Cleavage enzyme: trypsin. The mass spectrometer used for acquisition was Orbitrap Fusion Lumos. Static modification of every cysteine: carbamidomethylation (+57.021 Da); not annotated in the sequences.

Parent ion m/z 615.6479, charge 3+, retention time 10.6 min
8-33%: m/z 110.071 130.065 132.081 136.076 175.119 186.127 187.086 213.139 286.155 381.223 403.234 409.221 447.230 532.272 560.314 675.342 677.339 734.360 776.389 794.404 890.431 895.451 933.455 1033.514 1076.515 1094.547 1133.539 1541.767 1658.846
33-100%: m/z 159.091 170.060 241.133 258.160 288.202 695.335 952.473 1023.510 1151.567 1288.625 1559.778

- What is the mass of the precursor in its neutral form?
  Taking the proton mass 1.00728 off the m/z and then multiplying by 3 gives 1843.922 Da.

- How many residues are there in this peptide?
  17 residues in total.

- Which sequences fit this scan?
  WVGTIHGAAGTVYEDLR, confident

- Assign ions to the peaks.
  288.202 (y2), 1151.567 (y11), 1288.625 (y12), 258.160 (a2), 695.335 (y5), 159.091 (imm W), 952.473 (y8), 1559.778 (y15), 1023.510 (y9), 110.071 (imm H), 532.272 (y4), 1094.547 (y10), 794.404 (y6), 1658.846 (y16), 776.389 (y6-H2O), 136.076 (imm Y), 175.119 (y1), 1033.514 (b11-H2O), 895.451 (y7), 409.221 (GTIH internal), 447.230 (b9 2+), 286.155 (b2), 1541.767 (y15-H2O)

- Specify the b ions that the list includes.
  b2 and b9.

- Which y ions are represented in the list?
  y1, y2, y4, y5, y6, y7, y8, y9, y10, y11, y12, y15 and y16.